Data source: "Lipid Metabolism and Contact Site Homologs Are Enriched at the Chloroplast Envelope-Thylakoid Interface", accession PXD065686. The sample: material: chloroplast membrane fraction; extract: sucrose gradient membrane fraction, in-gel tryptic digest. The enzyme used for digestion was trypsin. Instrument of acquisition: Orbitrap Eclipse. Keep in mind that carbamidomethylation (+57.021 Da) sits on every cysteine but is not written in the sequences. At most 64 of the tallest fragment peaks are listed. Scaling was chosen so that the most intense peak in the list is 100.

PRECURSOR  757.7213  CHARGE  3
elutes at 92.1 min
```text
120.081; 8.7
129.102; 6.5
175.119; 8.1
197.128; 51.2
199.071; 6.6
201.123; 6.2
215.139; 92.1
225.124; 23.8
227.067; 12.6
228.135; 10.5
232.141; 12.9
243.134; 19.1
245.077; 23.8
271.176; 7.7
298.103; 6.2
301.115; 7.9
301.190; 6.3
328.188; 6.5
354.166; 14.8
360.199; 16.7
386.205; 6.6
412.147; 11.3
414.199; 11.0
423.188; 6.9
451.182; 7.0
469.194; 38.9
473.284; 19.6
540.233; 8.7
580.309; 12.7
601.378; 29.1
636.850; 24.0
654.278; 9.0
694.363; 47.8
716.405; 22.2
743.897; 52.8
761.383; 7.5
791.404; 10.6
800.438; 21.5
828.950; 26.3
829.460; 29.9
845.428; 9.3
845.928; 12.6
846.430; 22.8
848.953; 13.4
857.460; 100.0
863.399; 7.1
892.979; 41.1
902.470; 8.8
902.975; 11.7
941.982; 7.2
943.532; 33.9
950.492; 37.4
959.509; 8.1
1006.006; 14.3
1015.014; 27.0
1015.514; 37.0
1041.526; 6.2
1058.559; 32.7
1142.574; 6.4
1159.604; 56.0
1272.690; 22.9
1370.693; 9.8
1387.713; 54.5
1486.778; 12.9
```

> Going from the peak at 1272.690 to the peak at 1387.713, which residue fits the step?
The spacing of 115.023 matches aspartate (D), whose residue mass is 115.027.

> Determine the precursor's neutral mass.
With 1.00728 as the proton mass, (m/z − 1.00728) × 3 = 2270.142 Da.

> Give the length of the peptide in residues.
It has 21 residues.

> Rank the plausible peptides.
1. ELEDAGGLVDLTDNLDKLQGR (confident)

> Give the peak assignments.
857.460 → y16^2
215.139 → a2
1159.604 → y10
1387.713 → y12
743.897 → y13^2
694.363 → y12^2
892.979 → y17^2
469.194 → b4-H2O
950.492 → y18^2
1015.514 → y19^2 isotope
943.532 → y8
1058.559 → y9
601.378 → y5
1015.014 → y19^2
828.950 → y15^2
636.850 → y11^2
245.077 → ED internal
225.124 → b2-H2O
1272.690 → y11
716.405 → y6
800.438 → y14^2
473.284 → y4
243.134 → b2
360.199 → y3
354.166 → b3-H2O
1006.006 → y19-H2O^2
848.953 → y16-NH3^2
232.141 → y2
1486.778 → y13
580.309 → y10^2
227.067 → ED-H2O internal
228.135 → NL internal
1370.693 → y12-NH3
654.278 → b7-H2O
540.233 → b5-H2O
175.119 → y1
301.115 → DAGG internal
941.982 → y18-NH3^2
328.188 → LVD internal
1142.574 → y10-NH3
301.190 → y5^2
1041.526 → y9-NH3

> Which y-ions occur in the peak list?
y1, y2, y3, y4, y5, y6, y8, y9, y10, y11, y12, y13, y14, y15, y16, y17, y18 and y19.